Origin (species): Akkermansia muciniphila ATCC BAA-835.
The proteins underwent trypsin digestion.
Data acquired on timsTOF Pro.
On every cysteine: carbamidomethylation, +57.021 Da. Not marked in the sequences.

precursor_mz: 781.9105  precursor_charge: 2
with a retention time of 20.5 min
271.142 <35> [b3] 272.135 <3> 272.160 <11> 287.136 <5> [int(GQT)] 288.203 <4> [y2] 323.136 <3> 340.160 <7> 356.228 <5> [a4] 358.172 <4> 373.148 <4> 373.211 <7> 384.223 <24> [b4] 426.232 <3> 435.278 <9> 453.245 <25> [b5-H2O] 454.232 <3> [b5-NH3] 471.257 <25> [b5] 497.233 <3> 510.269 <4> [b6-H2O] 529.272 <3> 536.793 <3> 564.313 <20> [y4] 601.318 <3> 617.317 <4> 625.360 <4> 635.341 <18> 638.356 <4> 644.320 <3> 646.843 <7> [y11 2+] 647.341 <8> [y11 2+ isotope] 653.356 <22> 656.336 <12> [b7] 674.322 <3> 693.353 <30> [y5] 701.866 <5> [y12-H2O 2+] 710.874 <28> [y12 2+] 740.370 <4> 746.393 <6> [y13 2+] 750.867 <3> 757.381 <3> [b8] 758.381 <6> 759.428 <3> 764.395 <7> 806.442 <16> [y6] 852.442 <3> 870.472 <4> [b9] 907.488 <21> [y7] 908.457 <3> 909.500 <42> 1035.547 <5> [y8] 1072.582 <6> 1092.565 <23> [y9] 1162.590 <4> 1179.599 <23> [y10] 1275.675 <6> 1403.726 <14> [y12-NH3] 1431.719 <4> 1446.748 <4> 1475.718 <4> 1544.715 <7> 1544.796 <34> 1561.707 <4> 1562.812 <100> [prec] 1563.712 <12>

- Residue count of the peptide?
  14 residues.

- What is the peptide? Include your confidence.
  AAQISGQTIEEFIR (confidence 99%)

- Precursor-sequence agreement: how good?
  The calculated value is m/z 781.9123, and the resulting error is -2.3 ppm.

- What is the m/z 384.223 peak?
  You are looking at b4 at m/z 384.223, which corresponds to the first 4 residues (AAQI), charge 1+.

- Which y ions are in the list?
  y2, y4, y5, y6, y7, y8, y9, y10, y11, y12 and y13.

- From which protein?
  Uncharacterized protein (Amuc_1368, B2UKR9), residues 93 to 106.